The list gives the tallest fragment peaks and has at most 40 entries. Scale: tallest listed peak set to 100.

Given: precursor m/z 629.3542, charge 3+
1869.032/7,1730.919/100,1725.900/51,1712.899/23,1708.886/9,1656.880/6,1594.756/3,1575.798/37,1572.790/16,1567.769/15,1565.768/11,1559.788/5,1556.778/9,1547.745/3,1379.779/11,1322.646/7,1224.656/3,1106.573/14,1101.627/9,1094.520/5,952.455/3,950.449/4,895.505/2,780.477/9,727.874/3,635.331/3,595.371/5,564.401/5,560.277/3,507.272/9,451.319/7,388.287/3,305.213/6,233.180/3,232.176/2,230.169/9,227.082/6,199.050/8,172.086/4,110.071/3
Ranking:
1. [TMTpro]-SDQSRLDSELK[TMTpro] [99%]
Formula: C67[13C]14H138N18[15N]4O28
Error: +0.3 ppm
Intensity explained: 17%
Cleavages seen: 6 of 10
Species: Homo sapiens
Ions assigned: 305.213: intact tag | 451.319: y1+ | 507.272: b2+ | 564.401: y2+ | 635.331: b3+ | 780.477: y4+ | 895.505: y5+ | 1106.573: b7+ | 1322.646: b9+ | 1379.779: y9+

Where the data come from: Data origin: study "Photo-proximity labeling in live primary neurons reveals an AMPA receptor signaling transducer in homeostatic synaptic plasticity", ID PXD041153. The biological material was derived from Rattus norvegicus. Sample details: material: primary neurons. Protein digestion was performed with trypsin. The experiment used Orbitrap Exploris 480 as its mass spectrometer. Processing: isotope clusters collapsed and converted to charge 1; other peaks left as measured.